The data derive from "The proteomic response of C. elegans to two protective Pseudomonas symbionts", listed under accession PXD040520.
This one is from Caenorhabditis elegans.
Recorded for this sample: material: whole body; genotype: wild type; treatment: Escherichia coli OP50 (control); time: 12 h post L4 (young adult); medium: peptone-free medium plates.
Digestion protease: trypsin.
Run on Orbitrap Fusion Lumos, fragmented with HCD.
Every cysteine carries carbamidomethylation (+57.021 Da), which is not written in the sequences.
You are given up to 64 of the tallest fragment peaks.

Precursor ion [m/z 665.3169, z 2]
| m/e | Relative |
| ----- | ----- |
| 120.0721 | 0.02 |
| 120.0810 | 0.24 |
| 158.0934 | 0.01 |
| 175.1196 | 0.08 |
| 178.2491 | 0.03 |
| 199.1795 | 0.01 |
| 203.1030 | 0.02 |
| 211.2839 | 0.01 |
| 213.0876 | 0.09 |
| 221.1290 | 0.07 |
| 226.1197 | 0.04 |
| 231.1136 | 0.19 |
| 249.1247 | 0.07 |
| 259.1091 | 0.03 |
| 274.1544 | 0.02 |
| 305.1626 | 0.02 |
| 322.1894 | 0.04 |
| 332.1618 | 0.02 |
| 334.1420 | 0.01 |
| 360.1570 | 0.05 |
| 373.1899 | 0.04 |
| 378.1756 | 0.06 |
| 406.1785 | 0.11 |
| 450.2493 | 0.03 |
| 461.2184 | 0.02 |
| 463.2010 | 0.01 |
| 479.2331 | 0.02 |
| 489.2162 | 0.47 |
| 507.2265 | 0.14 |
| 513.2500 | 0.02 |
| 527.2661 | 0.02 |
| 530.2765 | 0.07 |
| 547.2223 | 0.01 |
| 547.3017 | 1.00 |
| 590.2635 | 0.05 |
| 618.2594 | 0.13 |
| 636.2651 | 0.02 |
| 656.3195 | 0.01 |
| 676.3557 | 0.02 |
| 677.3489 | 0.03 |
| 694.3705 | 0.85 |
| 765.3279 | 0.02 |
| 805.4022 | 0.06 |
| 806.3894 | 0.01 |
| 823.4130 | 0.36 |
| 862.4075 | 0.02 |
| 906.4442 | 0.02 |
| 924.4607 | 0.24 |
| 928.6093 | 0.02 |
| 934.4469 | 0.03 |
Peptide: [Gln->pyro-Glu]-QFFTEFPQFR
ID confidence: 99%
Lower-ranked matches: none in contention
PTMs: cyclisation to pyroglutamate on the N-terminus | Theoretical neutral mass: 1328.6190 Da | Error: +0.2 ppm | Share of listed intensity explained: 89% | Protein's organism: Caenorhabditis elegans | Neutral mass: 1328.619 Da | Stretches of unproven order: Q1-F2
Ion assignments: 120.08 imm. F, 158.09 y1-NH3, 175.12 y1, 221.13 internal-FT-CO, 226.12 internal-PQ, 231.11 a2, 249.12 internal-FT, 259.11 b2, 305.16 y2-NH3, 322.19 y2, 373.19 internal-FPQ, 406.18 b3, 450.25 y3, 479.23 a4, 489.22 b4-H2O, 507.23 b4, 527.27 y8-H2O++, 530.28 y4-NH3, 547.30 y4, 618.26 b5-H2O, 636.27 b5, 656.32 precursor-H2O++, 677.35 y5-NH3, 694.37 y5, 765.33 b6-H2O, 805.40 y6-H2O, 806.39 y6-NH3, 823.41 y6, 906.44 y7-H2O, 924.46 y7